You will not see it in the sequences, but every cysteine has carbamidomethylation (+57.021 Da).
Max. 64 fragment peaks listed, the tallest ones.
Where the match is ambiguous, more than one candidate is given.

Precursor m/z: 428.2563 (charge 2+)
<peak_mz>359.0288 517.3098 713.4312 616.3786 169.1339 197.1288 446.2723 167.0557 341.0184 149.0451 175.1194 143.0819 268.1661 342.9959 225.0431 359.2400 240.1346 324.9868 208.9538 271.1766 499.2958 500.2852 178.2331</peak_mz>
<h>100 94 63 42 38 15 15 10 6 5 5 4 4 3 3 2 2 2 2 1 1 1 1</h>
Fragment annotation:
175.1194,y1
359.2400,y3
446.2723,y4
517.3098,y5
616.3786,y6
713.4312,y7
143.0819,b2
240.1346,b3
271.1766,y2-NH3
499.2958,y5-H2O
500.2852,y5-NH3
169.1339,internal PV-CO
197.1288,internal PV
268.1661,internal APV
First choice: AAPVASALR
Conf.: secure, 99%
Alternative assignments: none found
Elemental formula: C37H66N12O11 | Calculated monoisotopic mass: 854.4974 Da | Mass error: +0.8 ppm | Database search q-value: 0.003 | Neutral mass: 854.498 Da

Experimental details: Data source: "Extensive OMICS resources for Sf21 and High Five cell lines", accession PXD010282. Species in the dataset: Spodoptera frugiperda and Trichoplusia ni. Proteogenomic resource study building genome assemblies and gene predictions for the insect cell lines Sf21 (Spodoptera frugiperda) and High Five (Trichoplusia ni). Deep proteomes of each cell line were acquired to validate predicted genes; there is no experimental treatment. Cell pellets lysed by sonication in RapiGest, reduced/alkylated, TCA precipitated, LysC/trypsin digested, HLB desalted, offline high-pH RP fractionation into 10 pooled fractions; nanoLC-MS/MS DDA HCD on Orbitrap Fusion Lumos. The sample: strain: High Five; material: cells; extract: tryptic peptides, high pH reversed-phase prefractionated; method: MaxQuant Andromeda peak list, HCD FTMS. Protein digestion was performed with trypsin. Fragment m/z values are singly charged equivalents where a charge could be assigned, and as recorded otherwise.